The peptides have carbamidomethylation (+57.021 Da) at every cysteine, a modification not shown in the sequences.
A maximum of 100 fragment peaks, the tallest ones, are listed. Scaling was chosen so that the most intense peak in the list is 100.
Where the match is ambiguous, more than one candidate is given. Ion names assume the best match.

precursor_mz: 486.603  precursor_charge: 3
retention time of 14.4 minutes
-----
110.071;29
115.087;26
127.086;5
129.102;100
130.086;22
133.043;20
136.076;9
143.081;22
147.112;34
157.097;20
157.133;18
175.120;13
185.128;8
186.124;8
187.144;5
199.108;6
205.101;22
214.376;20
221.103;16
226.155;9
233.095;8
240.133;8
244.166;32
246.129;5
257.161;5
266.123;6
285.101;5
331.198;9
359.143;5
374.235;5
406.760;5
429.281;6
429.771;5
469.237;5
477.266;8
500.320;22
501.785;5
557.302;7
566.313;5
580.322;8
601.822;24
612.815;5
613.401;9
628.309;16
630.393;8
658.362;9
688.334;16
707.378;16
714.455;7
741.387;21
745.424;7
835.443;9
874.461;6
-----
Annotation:
m/z 147.112: y1 +K
m/z 374.235: y3 +NL
m/z 630.393: y5 +QK
m/z 745.424: y6 +D
m/z 874.461: y7 +E
m/z 501.785: y8^2+ +K
m/z 601.822: y10^2+ +AE
m/z 658.362: y11^2+ +L
m/z 143.081: b2 +AA
m/z 129.102: y1-H2O
m/z 130.086: y1-NH3
m/z 557.302: y9-H2O^2+
m/z 115.087: a2
Potential peptides:
1) AALAEKEDQKNLK	99%
Theoretical neutral mass: 1456.7886 Da
Explained intensity: 38%
Bond coverage: 8 of 12
Protein match: SAP domain-containing protein (DPMN_095967, A0A9D4L8W3)
Protein positions: 799-811
Taxon: Dreissena polymorpha
Order taken from the database: A4-E5, Q9-K10, N11-L12

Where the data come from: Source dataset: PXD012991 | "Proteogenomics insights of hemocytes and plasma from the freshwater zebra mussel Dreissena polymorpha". The sample was prepared from Dreissena polymorpha. The protease here was trypsin. The data come from Q Exactive.